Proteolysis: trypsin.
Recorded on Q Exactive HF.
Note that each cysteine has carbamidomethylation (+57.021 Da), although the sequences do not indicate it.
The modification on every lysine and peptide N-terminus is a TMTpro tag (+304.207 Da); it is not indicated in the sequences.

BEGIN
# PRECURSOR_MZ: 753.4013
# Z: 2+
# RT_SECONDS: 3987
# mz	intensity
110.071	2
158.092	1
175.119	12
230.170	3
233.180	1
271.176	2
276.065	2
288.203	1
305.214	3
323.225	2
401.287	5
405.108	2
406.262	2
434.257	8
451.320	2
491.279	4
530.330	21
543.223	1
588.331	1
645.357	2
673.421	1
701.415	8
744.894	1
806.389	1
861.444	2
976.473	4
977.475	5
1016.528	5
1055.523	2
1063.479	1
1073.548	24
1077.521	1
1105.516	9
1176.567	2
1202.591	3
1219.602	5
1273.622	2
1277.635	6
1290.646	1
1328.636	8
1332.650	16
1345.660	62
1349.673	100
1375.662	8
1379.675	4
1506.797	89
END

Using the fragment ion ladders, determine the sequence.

The precursor m/z of 753.4013 at charge 2+ translates to a neutral mass of 1504.788 Da.

y series read C-terminus first; origin at water plus a proton (19.018):
y1 175.119: +156.101 = R
y2 288.203: +113.084 = L/I
y3 401.287: +113.084 = L/I
y4 530.330: +129.043 = E
y5 645.357: +115.027 = D
From the last y ion to the whole peptide (MH+): 860.44 = a stretch of undetermined residues

Beginning at a proton (1.007), read the b ions from the N-terminus:
b1 434.257: +433.250 = E with the terminal +304.21
b2 491.279: +57.022 = G
b3 588.331: +97.052 = P
b4 701.415: +113.084 = L/I
b5 861.444: +160.029 = C(+57.02)
b6 976.473: +115.029 = D
b7 1105.516: +129.043 = E
The last b ion falls 382.27 short of MH+ minus water, which corresponds to a stretch of undetermined residues

Assigned peptide EGPLCDELIR, theoretical mass 1504.788 Da. The mass differences alone cannot distinguish L from I.

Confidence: confident, 99%
Identified fragments: [(158.09, "y1-NH3+"), (175.12, "y1+"), (271.18, "y2-NH3+"), (288.20, "y2+"), (305.21, "tag ion"), (401.29, "y3+"), (406.26, "a1+"), (434.26, "b1+"), (491.28, "b2+"), (530.33, "y4+"), (588.33, "b3+"), (645.36, "y5+"), (673.42, "a4+"), (701.42, "b4+"), (744.89, "precursor-NH3++"), (861.44, "b5+"), (976.47, "b6+"), (977.48, "b6+ M+1"), (1055.52, "y9-NH3+"), (1077.52, "a7+"), (1105.52, "b7+")]